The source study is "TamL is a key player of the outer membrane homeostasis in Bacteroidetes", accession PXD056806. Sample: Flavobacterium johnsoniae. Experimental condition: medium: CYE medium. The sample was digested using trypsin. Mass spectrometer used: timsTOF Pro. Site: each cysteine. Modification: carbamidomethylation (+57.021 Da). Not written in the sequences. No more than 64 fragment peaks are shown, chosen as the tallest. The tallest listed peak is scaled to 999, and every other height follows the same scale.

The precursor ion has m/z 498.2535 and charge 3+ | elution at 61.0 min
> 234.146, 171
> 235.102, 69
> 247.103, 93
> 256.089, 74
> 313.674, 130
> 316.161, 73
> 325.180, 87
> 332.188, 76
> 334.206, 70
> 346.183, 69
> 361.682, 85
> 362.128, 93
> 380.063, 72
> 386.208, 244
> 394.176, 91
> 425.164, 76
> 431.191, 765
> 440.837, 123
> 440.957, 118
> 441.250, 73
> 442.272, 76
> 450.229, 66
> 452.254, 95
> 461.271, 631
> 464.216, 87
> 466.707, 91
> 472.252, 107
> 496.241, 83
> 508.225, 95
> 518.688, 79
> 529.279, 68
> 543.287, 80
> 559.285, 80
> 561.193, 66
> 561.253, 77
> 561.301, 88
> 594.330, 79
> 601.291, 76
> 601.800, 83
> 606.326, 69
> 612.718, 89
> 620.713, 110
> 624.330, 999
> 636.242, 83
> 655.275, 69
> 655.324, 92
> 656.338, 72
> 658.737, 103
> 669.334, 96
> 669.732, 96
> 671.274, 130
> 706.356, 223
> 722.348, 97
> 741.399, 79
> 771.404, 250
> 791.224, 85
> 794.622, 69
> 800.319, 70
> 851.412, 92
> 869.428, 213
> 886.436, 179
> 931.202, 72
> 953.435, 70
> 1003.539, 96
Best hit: YKPAFDFYGGLSK
Confidence: 99%
Mods: none | Calculated mass: 1491.7398 Da | Mass error: -0.8 ppm | Cleavages seen: 6 of 12 | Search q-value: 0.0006 | Protein: Iron complex outermembrane recepter protein (SAMN05444388_10520, A0A1M5NI94) | Protein positions: 189-201 | Protein's organism: Flavobacterium johnsoniae | Observed mass: 1491.739 Da | Termini: one end was not made by the enzyme
Peak assignments: 234.146: y2, 361.682: b6^2, 386.208: y7^2, 431.191: internal PAFD, 461.271: y5, 508.225: b8-NH3^2, 601.291: y11^2, 606.326: y6-H2O, 624.330: y6, 656.338: y12-H2O^2, 722.348: b6, 771.404: y7, 851.412: b7-H2O, 869.428: b7, 886.436: y8